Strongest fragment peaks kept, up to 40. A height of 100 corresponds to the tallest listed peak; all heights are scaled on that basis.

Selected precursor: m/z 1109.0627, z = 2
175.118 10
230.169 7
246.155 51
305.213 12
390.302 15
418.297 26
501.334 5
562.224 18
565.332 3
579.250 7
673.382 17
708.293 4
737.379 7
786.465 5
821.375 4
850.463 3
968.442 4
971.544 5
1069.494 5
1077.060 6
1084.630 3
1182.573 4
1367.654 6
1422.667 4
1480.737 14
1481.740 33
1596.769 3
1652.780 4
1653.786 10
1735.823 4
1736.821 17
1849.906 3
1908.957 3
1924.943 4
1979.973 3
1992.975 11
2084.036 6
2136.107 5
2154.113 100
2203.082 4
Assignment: (tmtpro)-LM(ox)GDLGQLTFLEW(diox)DAR [90%]
Elemental formula: C92[13C]7H154N22[15N]2O31S | Theoretical neutral mass: 2216.1108 Da | Share of listed intensity explained: 53% | Backbone bonds with an ion: 12 of 15 | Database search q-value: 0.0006 | Protein: NADH dehydrogenase [ubiquinone] 1 alpha subcomplex subunit 9, mitochondrial (Ndufa9, Q9DC69) | Protein positions: 96-111 | Organism: Mus musculus | Neutral mass: 2216.111 Da | Residues whose order the peaks leave open: G3-D4, G6-Q7, W13-D14
Fragment assignments: 175.118 is y1 | 246.155 is y2 | 305.213 is intact tag | 390.302 is a1 | 418.297 is b1 | 501.334 is b2-CH4SO | 562.224 is y4-NH3 | 565.332 is b2 | 579.250 is y4 | 673.382 is b4-CH4SO | 708.293 is y5 | 737.379 is b4 | 786.465 is b5-CH4SO | 821.375 is y6 | 850.463 is b5 | 968.442 is y7 | 971.544 is b7-CH4SO | 1069.494 is y8 | 1077.060 is precursor-CH4SO(2+) | 1084.630 is b8-CH4SO | 1182.573 is y9 | 1367.654 is y11 | 1480.737 is y12 | 1652.780 is y14 | 1735.823 is y15-CH4SO

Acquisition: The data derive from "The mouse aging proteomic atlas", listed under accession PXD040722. The sample analysed here came from Mus musculus. Sample conditions: strain: C57BL/6J; genotype: wild type; mixed in run: ages 6, 15, 24 and 30 months. The protein sample was treated with trypsin for digestion. What were the spectra measured on? Orbitrap Fusion Lumos.